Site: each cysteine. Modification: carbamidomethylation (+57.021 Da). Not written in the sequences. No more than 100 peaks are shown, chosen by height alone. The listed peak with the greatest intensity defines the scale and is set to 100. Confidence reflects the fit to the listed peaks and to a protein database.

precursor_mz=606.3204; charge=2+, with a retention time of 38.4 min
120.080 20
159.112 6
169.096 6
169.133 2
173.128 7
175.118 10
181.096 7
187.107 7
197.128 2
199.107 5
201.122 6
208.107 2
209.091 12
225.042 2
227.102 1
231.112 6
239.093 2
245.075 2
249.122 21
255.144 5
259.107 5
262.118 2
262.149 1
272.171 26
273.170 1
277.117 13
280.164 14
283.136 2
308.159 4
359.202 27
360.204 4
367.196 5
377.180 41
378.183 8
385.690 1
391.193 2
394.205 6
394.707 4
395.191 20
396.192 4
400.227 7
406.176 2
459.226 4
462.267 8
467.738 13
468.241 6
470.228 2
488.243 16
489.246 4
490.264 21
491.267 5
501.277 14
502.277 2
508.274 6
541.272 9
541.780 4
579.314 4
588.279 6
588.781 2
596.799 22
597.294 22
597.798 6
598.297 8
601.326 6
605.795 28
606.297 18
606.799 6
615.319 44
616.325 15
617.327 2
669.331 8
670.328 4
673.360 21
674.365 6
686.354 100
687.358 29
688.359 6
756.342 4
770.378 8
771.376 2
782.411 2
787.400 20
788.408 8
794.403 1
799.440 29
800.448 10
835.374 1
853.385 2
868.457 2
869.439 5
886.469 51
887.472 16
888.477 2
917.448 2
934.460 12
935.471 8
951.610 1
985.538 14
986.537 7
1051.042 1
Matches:
  Q(deam)PVSLANTQPR (0.99)
Chemical formula: C51H86N16O18
Theoretical neutral mass: 1210.6306 Da
Matched intensity: 49%
Bond coverage: 9 of 10
Organism: Homo sapiens
Fragment annotation: 159.11 = internal-VS-28, 169.10 = internal-VS-18, 169.13 = internal-PV-28, 173.13 = internal-SL-28, 175.12 = y1, 187.11 = internal-VS, 197.13 = internal-PV, 199.11 = a2, 201.12 = internal-SL, 209.09 = b2-18, 227.10 = b2, 255.14 = y2-17, 272.17 = y2, 395.19 = b4-18, 396.19 = b4-18 M+1, 400.23 = y3, 501.28 = y4, 502.28 = y4 M+1, 508.27 = b5-18, 579.31 = b6-18, 615.32 = y5, 616.33 = y5 M+1, 617.33 = y5 M+2, 669.33 = y6-17, 670.33 = y6-17 M+1, 686.35 = y6, 687.36 = y6 M+1, 688.36 = y6 M+2, 782.41 = y7-17, 794.40 = b8-18, 799.44 = y7, 800.45 = y7 M+1, 868.46 = y8-18, 869.44 = y8-17, 886.47 = y8, 887.47 = y8 M+1, 888.48 = y8 M+2, 985.54 = y9, 986.54 = y9 M+1

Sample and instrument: The material is from Homo sapiens. Note that fragmentation was by HCD.